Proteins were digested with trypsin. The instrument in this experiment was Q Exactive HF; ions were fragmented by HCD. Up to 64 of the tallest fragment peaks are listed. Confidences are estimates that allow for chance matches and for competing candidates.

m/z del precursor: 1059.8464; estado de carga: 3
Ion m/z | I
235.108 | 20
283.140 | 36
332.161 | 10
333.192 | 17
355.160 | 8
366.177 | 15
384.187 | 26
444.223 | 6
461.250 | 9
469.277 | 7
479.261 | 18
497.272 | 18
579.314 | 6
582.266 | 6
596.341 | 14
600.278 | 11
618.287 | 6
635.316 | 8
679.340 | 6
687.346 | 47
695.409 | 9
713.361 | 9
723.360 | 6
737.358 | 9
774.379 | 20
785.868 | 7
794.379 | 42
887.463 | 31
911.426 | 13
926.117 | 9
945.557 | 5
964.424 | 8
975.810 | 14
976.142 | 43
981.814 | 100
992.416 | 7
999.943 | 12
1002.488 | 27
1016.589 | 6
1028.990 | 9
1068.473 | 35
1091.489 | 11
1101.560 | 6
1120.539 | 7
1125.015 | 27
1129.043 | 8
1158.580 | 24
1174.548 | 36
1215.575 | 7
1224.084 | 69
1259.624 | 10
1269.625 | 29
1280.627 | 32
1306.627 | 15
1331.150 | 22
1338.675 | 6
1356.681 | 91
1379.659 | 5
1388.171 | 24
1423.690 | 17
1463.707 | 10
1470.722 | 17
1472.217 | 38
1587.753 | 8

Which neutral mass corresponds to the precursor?
3176.517 Da, obtained as 3 × (m/z − 1.00728).

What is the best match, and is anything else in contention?
1. SFPANTIVVLHAC[Carbamidomethyl]C[Carbamidomethyl]HNPTGVDLSPEQWK 0.99

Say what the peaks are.
333.192 is y2 | 461.250 is y3 | 687.346 is y5 | 774.379 is y6 | 887.463 is y7 | 1002.488 is y8 | 1101.560 is y9 | 1158.580 is y10 | 1259.624 is y11 | 1356.681 is y12 | 1470.722 is y13 | 964.424 is y16^2 | 999.943 is y17^2 | 1068.473 is y18^2 | 1125.015 is y19^2 | 1174.548 is y20^2 | 1224.084 is y21^2 | 1280.627 is y22^2 | 1331.150 is y23^2 | 1388.171 is y24^2 | 1423.690 is y25^2 | 1472.217 is y26^2 | 981.814 is y26^3 | 235.108 is b2 | 332.161 is b3 | 618.287 is b6 | 911.426 is b16^2 | 444.223 is y3-NH3 | 1338.675 is y12-H2O | 1215.575 is y21-NH3^2 | 1379.659 is y24-NH3^2 | 1463.707 is y26-NH3^2 | 600.278 is b6-H2O | 713.361 is b7-H2O | 283.140 is int. PAN | 355.160 is int. PEQ | 384.187 is int. PANT | 497.272 is int. PANTI | 596.341 is int. PANTIV